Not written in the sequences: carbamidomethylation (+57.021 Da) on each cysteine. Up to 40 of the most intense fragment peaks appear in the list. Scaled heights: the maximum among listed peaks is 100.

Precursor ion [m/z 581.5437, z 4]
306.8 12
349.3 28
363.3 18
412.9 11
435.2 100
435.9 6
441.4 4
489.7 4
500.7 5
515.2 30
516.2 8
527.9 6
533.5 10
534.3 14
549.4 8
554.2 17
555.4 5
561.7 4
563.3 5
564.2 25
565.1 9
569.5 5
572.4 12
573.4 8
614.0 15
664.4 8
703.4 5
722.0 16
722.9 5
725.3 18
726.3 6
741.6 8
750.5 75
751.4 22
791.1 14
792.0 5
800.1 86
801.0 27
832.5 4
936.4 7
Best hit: RDENPIVGDTASFAHSRPPTR
Match confidence: probable
Molecular formula: C98H155N33O33; Neutral mass: 2322.146 Da; Stretches of unproven order: R1-N4, A11-R21
What each peak is:
306.8	b_5²⁺
363.3	b_6²⁺
412.9	b_7²⁺
441.4	b_8²⁺
500.7	y_14³⁺
515.2	b_4
516.2	b_4 M+1
549.4	b_10²⁺
614.0	y_11²⁺
664.4	y_12²⁺
722.0	y_13²⁺
725.3	b_6
726.3	b_6 M+1
741.6	y_14-H2O²⁺
750.5	y_14²⁺
791.1	y_15-H2O²⁺
800.1	y_15²⁺
832.5	y_7-H2O

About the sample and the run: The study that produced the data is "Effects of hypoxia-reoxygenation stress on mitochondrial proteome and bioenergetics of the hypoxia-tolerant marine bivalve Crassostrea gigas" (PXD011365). The material is from Magallana gigas. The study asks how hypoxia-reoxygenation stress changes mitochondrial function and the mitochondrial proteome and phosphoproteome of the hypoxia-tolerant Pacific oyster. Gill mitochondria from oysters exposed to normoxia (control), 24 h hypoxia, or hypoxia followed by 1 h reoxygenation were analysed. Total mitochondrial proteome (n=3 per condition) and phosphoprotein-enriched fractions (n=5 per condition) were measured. Experimental condition: material: gill mitochondria; extract: phosphoprotein-enriched mitochondrial proteins. Proteins were proteolysed with trypsin. Fragment masses are of low resolution, good to about 0.5 m/z.